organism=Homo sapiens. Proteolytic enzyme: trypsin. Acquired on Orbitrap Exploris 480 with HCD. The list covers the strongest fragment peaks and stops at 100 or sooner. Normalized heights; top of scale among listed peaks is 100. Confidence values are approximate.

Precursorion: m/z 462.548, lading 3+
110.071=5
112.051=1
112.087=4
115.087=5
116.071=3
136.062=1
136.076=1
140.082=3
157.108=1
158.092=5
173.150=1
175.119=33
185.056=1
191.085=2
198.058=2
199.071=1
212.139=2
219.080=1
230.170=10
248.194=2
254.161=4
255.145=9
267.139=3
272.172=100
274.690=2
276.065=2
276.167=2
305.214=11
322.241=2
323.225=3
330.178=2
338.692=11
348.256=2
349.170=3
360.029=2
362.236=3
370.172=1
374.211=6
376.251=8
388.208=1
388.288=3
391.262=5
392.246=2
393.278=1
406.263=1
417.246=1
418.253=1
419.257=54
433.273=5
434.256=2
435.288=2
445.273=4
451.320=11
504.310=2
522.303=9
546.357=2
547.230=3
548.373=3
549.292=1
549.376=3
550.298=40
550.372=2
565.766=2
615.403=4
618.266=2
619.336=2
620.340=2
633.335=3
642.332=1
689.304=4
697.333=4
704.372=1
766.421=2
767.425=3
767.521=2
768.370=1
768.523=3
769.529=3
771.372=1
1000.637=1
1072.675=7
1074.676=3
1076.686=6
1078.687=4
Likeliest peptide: [TMTpro]-NMM[Oxidation]AAC[Carbamidomethyl]DPR [confident]
Mods: a TMTpro tag on the N-terminus, oxidation on M3 and carbamidomethylation on C6
Formula: C48[13C]7H93N15[15N]2O18S3
Share of listed intensity explained: 63%
Backbone bonds with an ion: 7 of 8
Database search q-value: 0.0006
Residues whose order the peaks leave open: C6-D7
Interpreted peaks:
272.172 → y2
419.257 → b1
550.298 → b2
175.119 → y1
305.214 → cleaved tag
255.145 → y2-17
522.303 → a2
158.092 → y1-17
391.262 → a1
697.333 → b3
689.304 → y6
254.161 → y2-18
112.087 → immonium R-17
547.230 → y4
633.335 → b3-64
276.065 → int. C[Carbamidomethyl]D
618.266 → y5
191.085 → int. M[Oxidation]A-28
704.372 → b4-64
157.108 → y1-18
768.370 → b4
370.172 → y3-17
219.080 → int. M[Oxidation]A